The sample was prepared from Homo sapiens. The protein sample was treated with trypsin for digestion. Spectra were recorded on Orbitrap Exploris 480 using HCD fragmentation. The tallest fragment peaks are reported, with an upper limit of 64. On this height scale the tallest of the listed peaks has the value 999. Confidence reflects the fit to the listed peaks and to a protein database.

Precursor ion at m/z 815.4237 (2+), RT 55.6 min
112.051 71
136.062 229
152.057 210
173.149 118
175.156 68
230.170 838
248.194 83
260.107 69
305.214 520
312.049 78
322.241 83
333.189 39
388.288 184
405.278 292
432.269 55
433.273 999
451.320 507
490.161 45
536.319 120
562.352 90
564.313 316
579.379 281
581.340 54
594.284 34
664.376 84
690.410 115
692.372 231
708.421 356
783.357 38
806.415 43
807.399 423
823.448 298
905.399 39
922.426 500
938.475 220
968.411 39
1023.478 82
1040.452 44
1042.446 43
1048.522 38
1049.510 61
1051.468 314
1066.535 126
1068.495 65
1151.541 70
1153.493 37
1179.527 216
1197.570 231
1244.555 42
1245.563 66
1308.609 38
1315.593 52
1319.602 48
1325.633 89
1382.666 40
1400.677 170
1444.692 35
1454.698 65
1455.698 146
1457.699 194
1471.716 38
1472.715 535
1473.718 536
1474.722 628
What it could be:
- (tmtpro)-QMQDDEQK(tmtpro) (near certain)
Mods: a TMTpro tag on the N-terminus and a TMTpro tag on K8
Molecular formula: C55[13C]14H114N14[15N]4O24S
Precursor mass error: +0.2 ppm
Share of listed intensity explained: 56%
From protein: Paralemmin-1 (PALM, O75781)
Protein positions: 73-80
Residues whose order the peaks leave open: none
Peak identities: 260.107 [MQ internal], 305.214 [whole tag], 405.278 [a1], 433.273 [b1], 451.320 [y1], 490.161 [MQDD internal], 536.319 [a2], 562.352 [y2-NH3], 564.313 [b2], 579.379 [y2], 664.376 [a3], 690.410 [y3-H2O], 692.372 [b3], 708.421 [y3], 806.415 [precursor-H2O^2+], 807.399 [b4], 823.448 [y4], 905.399 [b5-NH3], 922.426 [b5], 938.475 [y5], 1023.478 [a6], 1048.522 [y6-H2O], 1049.510 [y6-NH3], 1051.468 [b6], 1066.535 [y6], 1179.527 [b7], 1197.570 [y7]